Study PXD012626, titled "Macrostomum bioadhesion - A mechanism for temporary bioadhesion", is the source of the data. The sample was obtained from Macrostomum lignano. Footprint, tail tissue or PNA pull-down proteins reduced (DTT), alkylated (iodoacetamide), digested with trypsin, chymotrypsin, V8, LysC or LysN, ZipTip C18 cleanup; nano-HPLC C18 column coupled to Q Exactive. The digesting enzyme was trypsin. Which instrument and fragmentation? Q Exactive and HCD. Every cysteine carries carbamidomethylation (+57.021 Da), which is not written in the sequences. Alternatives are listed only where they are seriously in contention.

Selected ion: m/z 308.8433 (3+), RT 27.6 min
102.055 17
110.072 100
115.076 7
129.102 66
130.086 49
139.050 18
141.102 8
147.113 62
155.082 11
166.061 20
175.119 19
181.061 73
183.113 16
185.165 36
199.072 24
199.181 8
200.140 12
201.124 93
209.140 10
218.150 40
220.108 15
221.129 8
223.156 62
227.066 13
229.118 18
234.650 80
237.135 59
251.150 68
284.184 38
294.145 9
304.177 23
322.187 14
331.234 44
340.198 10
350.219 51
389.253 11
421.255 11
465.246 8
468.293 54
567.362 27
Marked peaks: a1 (102.055); immonium H (110.072); y1-H2O (129.102); y1-NH3 (130.086); y1 (147.113); y2-H2O (200.140); y2-NH3 (201.124); internal VH-CO (209.140); y2 (218.150); internal HI-CO (223.156); b2-H2O (227.066); internal DL (229.118); y4 2+ (234.650); internal VH (237.135); internal HI (251.150); y5 2+ (284.184); internal HIA (322.187); y3 (331.234); internal LVH (350.219); internal VHIA (421.255); internal DLVH (465.246); y4 (468.293); y5 (567.362)
Ranked matches:
1) EDLVHIAK 99%
Mods: none
Elemental formula: C41H69N11O13
Precursor error: +0.5 ppm
Share of listed intensity explained: 76%
Backbone bonds with an ion: 5 of 7